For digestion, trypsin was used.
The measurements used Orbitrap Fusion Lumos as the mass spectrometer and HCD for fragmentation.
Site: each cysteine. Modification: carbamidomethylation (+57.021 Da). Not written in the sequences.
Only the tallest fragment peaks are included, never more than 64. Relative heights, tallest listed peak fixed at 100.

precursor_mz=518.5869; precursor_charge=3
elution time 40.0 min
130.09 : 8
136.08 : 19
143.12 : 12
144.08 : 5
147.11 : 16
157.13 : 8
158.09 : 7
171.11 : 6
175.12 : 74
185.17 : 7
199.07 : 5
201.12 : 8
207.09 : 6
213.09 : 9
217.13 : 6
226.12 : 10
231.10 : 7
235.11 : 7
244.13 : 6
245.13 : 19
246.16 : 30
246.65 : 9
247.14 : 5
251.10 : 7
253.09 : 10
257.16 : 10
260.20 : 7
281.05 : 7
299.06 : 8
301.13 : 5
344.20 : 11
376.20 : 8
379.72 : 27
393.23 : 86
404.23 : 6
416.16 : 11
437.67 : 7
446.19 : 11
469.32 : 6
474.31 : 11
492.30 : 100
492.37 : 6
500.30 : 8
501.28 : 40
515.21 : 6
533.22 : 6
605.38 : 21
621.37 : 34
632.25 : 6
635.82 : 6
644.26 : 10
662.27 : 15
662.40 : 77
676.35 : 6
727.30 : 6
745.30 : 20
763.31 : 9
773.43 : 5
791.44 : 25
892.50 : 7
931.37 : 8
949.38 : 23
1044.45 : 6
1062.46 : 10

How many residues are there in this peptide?
Residue count: 14.

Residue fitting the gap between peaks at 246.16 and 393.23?
The separation is 147.07, consistent with phenylalanine (F) at residue mass 147.07.

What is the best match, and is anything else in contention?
{"DKSDSETEGLVFAR": "99%"}

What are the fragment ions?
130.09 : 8 [?]
136.08 : 19 [?]
143.12 : 12 [GL-CO internal]
144.08 : 5 [?]
147.11 : 16 [?]
157.13 : 8 [?]
158.09 : 7 [y1-NH3+]
171.11 : 6 [GL internal]
175.12 : 74 [y1+]
185.17 : 7 [?]
199.07 : 5 [?]
201.12 : 8 [?]
207.09 : 6 [?]
213.09 : 9 [ET-H2O internal]
217.13 : 6 [?]
226.12 : 10 [b2-H2O+]
231.10 : 7 [ET internal]
235.11 : 7 [?]
244.13 : 6 [b2+]
245.13 : 19 [?]
246.16 : 30 [y2+]
246.65 : 9 [y4++]
247.14 : 5 [VF internal]
251.10 : 7 [?]
253.09 : 10 [?]
257.16 : 10 [?]
260.20 : 7 [?]
281.05 : 7 [?]
299.06 : 8 [?]
301.13 : 5 [?]
344.20 : 11 [?]
376.20 : 8 [y3-NH3+]
379.72 : 27 [?]
393.23 : 86 [y3+]
404.23 : 6 [?]
416.16 : 11 [?]
437.67 : 7 [b8-H2O++]
446.19 : 11 [b4+]
469.32 : 6 [?]
474.31 : 11 [?]
492.30 : 100 [y4+]
492.37 : 6 [?]
500.30 : 8 [?]
501.28 : 40 [?]
515.21 : 6 [b5-H2O+]
533.22 : 6 [b5+]
605.38 : 21 [y5+]
621.37 : 34 [?]
632.25 : 6 [?]
635.82 : 6 [?]
644.26 : 10 [b6-H2O+]
662.27 : 15 [b6+]
662.40 : 77 [y6+]
676.35 : 6 [?]
727.30 : 6 [?]
745.30 : 20 [b7-H2O+]
763.31 : 9 [b7+]
773.43 : 5 [y7-H2O+]
791.44 : 25 [y7+]
892.50 : 7 [y8+]
931.37 : 8 [b9-H2O+]
949.38 : 23 [b9+]
1044.45 : 6 [b10-H2O+]
1062.46 : 10 [b10+]

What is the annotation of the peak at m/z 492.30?
That peak, m/z 492.30, is y4+: the last 4 residues (VFAR), charge 1+.

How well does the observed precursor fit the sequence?
From the calculated m/z, 518.5862, an error of +1.3 ppm follows.